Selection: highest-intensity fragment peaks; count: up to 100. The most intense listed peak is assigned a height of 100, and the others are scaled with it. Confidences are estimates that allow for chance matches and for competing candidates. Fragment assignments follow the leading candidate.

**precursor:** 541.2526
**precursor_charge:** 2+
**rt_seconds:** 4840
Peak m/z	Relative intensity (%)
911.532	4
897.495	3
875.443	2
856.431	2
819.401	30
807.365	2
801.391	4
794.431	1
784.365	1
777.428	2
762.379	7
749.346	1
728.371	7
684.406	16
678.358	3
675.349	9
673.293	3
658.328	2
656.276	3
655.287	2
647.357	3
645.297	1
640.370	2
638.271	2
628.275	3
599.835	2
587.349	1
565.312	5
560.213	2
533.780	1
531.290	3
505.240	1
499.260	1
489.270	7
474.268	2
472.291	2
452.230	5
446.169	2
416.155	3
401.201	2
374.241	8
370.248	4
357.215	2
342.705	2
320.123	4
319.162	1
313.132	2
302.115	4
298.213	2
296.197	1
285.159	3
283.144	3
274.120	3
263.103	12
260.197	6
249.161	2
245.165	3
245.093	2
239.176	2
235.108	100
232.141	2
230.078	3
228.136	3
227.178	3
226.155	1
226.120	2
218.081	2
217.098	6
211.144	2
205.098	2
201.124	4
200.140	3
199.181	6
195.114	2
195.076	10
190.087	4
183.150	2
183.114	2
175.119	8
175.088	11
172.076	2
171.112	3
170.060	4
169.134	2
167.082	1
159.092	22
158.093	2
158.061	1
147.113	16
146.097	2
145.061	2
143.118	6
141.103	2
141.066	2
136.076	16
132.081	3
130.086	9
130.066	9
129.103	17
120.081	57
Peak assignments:
147.113: y1 +K
260.197: y2 +L
374.241: y3 +N
489.270: y4 +D
675.349: y5 +W
762.379: y6 +S
819.401: y7 +G
263.103: b2 +DF
320.123: b3 +G
129.103: y1-H2O
130.086: y1-NH3
357.215: y3-NH3
801.391: y7-H2O
401.201: y7-H2O²⁺
245.093: b2-H2O
302.115: b3-H2O
235.108: a2
145.061: internal-GS
200.140: internal-NL-CO
205.098: internal-FG
228.136: internal-NL
230.078: internal-DN
274.120: internal-SW
416.155: internal-WDN
446.169: internal-GSWD
120.081: imm(F)
159.092: imm(W)
Suggested sequence: DFGSWDNLK
Assignment confidence: low
Also possible: DFGSWDNIK (low)
The I/L forms fit the peaks equally well.
Observed mass: 1080.491 Da
Likely also present: YDKDNLFYIYNR (3+, m/z 541.93): y1 175.119, y4 565.312, y5 728.371, b6 749.346, y6 875.443

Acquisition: Sample species: Bombyx mori. Recorded for this sample: material: whole animal; time: pupa, day 3 post-pupation; stage: pupa. Digest: trypsin. Data were collected with HCD fragmentation on Orbitrap Exploris 480.